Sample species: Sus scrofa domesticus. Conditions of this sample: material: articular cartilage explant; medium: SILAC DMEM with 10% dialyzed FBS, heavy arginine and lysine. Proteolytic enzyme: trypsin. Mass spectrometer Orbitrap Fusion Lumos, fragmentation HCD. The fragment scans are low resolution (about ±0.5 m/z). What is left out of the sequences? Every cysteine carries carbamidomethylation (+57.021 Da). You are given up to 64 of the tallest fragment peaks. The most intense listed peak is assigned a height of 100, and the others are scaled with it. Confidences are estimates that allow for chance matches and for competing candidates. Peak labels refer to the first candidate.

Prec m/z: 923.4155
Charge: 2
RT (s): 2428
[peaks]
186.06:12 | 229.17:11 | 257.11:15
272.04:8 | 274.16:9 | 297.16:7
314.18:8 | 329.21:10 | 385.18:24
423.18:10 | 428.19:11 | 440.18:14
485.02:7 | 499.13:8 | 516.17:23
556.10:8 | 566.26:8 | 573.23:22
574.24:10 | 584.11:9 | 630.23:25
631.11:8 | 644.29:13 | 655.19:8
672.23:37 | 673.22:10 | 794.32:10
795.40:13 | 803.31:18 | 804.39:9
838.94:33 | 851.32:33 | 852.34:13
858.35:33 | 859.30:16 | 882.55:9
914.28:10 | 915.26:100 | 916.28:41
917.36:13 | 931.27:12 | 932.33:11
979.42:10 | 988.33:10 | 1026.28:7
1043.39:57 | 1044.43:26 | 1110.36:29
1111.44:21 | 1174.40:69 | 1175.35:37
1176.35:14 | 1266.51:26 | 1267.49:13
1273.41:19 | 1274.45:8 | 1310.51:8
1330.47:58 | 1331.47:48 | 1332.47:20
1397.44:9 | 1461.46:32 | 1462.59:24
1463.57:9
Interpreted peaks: 272.04 [y2 +PR] | 329.21 [y3 +G] | 630.23 [y6 +GPM(+15.99)] | 858.35 [y8 +PM] | 915.26 [y9 +G] | 1043.39 [y10 +Q] | 1174.40 [y11 +M] | 1330.47 [y13 +GV] | 1461.46 [y14 +M] | 795.40 [y15 2+ +Q] | 186.06 [b3 +AGG] | 257.11 [b4 +A] | 385.18 [b5 +Q] | 516.17 [b6 +M] | 672.23 [b8 +GV] | 803.31 [b9 +M] | 931.27 [b10 +Q] | 988.33 [b11 +G] | 1026.28 [y10-NH3] | 499.13 [b6-NH3] | 556.10 [b7-NH3] | 655.19 [b8-NH3] | 644.29 [a8] | 573.23 [y5 or b7] | 1273.41 [b14 or y12] | 631.11 [y6 iso1] | 673.22 [b8 iso1] | 804.39 [b9 iso1] | 859.30 [y8 iso1] | 916.28 [y9 iso1] | 1044.43 [y10 iso1] | 1175.35 [y11 iso1] | 1331.47 [y13 iso1] | 1462.59 [y14 iso1]
Likeliest peptide: AGGAQMGVMQGPMGPM(+15.99)GPR
Probability: 85%
Could also be: AGGAQMGVMQGPM(+15.99)GPMGPR - 10%
The fragments leave the site open.
Elemental formula: C74H124N24O23S4
Theoretical neutral mass: 1844.8154 Da
Backbone bonds with an ion: 11 of 18
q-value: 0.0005